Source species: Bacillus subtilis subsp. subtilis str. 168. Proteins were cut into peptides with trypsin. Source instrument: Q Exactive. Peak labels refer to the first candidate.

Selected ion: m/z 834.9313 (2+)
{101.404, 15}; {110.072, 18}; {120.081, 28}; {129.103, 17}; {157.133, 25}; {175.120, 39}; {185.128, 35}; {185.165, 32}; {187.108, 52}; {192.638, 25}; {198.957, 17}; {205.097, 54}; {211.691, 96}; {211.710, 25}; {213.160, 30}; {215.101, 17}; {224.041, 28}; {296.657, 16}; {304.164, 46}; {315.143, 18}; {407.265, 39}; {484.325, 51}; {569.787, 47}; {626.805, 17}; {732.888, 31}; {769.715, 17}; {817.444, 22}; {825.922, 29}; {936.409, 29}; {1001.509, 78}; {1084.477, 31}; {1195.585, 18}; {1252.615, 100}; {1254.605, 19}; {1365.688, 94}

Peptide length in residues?
The peptide has 16 residues.

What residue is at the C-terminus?
Arginine, R.

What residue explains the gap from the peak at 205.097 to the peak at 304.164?
Taking the difference yields 99.067, in agreement with valine (V), residue mass 99.068.

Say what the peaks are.
110.072 (immonium H), 120.081 (immonium F), 175.120 (y1), 185.165 (internal VL-CO), 205.097 (b2), 213.160 (internal VL), 304.164 (b3), 484.325 (y4), 569.787 (y10++), 626.805 (y12++), 732.888 (y14++), 825.922 (precursor-H2O++), 1001.509 (y9), 1195.585 (y11), 1252.615 (y12), 1365.688 (y13)

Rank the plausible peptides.
GFVLGGHGDDMVPLVR
P(correct): 99%

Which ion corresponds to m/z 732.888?
At m/z 732.888 the ion is y14++, which denotes the last 14 residues (VLGGHGDDMVPLVR), charge 2+.